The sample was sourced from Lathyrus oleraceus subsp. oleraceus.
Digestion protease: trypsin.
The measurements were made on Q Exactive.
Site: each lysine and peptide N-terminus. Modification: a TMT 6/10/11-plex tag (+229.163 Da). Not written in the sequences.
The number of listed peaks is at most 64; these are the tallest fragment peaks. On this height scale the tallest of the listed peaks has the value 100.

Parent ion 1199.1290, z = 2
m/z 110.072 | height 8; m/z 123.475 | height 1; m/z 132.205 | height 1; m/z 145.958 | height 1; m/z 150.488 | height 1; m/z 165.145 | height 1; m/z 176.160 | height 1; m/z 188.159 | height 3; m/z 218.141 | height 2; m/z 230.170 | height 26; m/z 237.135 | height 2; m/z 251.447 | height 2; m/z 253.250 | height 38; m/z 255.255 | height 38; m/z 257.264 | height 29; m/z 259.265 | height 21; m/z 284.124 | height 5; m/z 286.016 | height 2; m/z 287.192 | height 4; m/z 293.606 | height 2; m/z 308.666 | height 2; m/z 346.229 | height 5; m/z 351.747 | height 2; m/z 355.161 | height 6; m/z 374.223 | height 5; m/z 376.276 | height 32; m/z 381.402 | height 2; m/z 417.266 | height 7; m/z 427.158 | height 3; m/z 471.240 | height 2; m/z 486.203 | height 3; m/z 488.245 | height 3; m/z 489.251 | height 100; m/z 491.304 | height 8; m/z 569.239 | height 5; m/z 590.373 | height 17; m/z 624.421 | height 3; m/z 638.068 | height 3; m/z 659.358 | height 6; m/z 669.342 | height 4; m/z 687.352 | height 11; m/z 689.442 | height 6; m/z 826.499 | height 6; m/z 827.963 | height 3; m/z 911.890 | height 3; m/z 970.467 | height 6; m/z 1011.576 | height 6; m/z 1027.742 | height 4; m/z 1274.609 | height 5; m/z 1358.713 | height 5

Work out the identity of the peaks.
376.276 (y1 +K), 491.304 (y2 +D), 590.373 (y3 +V), 689.442 (y4 +V), 826.499 (y5 +H), 1011.576 (y7 +GQ), 287.192 (b1 +G), 374.223 (b2 +S), 489.251 (b3 +D), 687.352 (b5 +PT), 970.467 (b8 +PGE), 471.240 (b3-H2O), 669.342 (b5-H2O), 346.229 (a2), 659.358 (a5), 237.135 (internal-HV), 284.124 (internal-PGE), 355.161 (internal-PGEA), 486.203 (internal-PGEAM), 110.072 (imm H), 230.170 (tag ion)

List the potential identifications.
GSDPTPGEAMTIGQHVVDK
Confidence: very high
Competing matches: nothing close

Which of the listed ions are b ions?
b1, b2, b3, b5 and b8.